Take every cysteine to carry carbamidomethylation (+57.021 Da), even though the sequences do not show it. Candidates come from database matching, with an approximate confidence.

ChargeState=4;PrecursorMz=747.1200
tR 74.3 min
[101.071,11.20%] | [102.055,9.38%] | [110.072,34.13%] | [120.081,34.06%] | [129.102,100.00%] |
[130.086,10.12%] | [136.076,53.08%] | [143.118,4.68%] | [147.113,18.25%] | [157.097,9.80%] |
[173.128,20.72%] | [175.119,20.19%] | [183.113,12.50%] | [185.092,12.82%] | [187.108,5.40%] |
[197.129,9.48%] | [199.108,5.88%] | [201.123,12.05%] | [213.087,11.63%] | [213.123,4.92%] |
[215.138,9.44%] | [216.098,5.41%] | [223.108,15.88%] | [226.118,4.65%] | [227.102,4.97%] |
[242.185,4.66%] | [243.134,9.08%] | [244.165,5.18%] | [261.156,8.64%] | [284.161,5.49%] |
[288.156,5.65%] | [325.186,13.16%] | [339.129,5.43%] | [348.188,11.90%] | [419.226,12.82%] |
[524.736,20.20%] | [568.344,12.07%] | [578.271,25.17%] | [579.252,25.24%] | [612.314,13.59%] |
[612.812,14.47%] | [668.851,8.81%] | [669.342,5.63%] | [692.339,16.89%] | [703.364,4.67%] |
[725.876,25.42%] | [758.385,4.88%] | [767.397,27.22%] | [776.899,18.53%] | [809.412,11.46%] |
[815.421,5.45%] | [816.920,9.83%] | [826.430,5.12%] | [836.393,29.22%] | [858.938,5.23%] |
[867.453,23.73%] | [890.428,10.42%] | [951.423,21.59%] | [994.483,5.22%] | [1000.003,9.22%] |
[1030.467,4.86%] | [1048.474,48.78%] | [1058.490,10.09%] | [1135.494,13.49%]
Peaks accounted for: 110.07 [Imm-H], 129.10 [y1-H2O+], 130.09 [y1-NH3+], 136.08 [Imm-Y], 147.11 [y1+], 157.10 [internal SP-CO], 173.13 [internal TV-CO], 183.11 [internal TV-H2O], 185.09 [internal SP], 187.11 [y2-NH3+], 199.11 [b5+++], 201.12 [internal TV], 213.09 [internal PD], 216.10 [internal NT], 242.19 [b2+], 261.16 [y3+], 284.16 [internal VSP], 288.16 [internal TVS], 348.19 [y4+], 419.23 [y5+], 524.74 [y11++], 579.25 [y6+], 612.31 [b11++], 612.81 [b11++ 13C], 668.85 [b12++], 692.34 [y7+], 725.88 [b13++], 767.40 [b14-H2O++], 816.92 [b15-H2O++], 836.39 [y9+], 867.45 [b16-H2O++], 951.42 [y10+], 1030.47 [y11-H2O+], 1048.47 [y11+], 1135.49 [y12+]
Candidate sequences:
* LKTN(+0.98)HIGHTGYLNTVTVSPDGSLCASGGK (good)
Monoisotopic mass: 2984.4662 Da | Cleavages seen: 15 of 28 | Species: Homo sapiens

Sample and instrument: The sample analysed here came from Homo sapiens. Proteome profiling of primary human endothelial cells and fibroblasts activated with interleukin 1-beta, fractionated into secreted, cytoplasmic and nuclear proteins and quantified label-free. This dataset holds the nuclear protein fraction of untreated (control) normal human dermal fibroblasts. Experimental condition: material: primary fibroblasts; treatment: untreated control; extract: nuclear protein fraction; method: LC-MS/MS Q Exactive, data-dependent, label-free. Peptides were produced with trypsin as the protease. These are HCD spectra.